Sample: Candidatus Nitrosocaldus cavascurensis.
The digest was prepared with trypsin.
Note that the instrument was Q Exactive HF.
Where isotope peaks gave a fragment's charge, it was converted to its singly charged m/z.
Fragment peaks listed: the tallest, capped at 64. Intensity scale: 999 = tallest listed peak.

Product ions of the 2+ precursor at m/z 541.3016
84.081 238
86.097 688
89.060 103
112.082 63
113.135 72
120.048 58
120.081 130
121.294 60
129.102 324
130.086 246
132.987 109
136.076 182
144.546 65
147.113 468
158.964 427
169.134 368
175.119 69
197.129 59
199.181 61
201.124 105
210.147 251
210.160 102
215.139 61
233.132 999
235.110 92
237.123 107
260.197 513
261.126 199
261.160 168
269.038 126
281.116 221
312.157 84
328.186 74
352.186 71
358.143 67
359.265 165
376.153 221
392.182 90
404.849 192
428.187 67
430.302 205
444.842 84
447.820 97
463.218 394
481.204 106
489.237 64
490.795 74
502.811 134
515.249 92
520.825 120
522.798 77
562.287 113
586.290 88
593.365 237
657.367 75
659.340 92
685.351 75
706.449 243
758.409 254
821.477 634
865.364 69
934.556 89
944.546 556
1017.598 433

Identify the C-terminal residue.
Lysine, written K.

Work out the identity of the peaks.
84.081 [Imm-K-NH3], 86.097 [Imm-L/I], 120.048 [a1], 129.102 [y1-H2O], 130.086 [y1-NH3], 136.076 [Imm-Y], 147.113 [y1], 197.129 [b2-CH4SO], 233.132 [a2], 235.110 [YA internal], 260.197 [y2], 261.126 [b2], 312.157 [b3-CH4SO], 358.143 [b3-H2O], 359.265 [y3], 376.153 [b3], 392.182 [DLY internal], 430.302 [y4], 463.218 [DLYA internal], 489.237 [b4], 593.365 [y5], 659.340 [b6-CH4SO], 706.449 [y6], 758.409 [b7-CH4SO], 821.477 [y7], 934.556 [y8]

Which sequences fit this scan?
* M[+15.9949]LDLYAVLK - confident, 99%

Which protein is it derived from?
Uncharacterized protein (NCAV_0976, A0A2K5AR74), residues 1 to 9.

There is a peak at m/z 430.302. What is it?
m/z 430.302: y4, the last 4 residues (AVLK), charge 1+.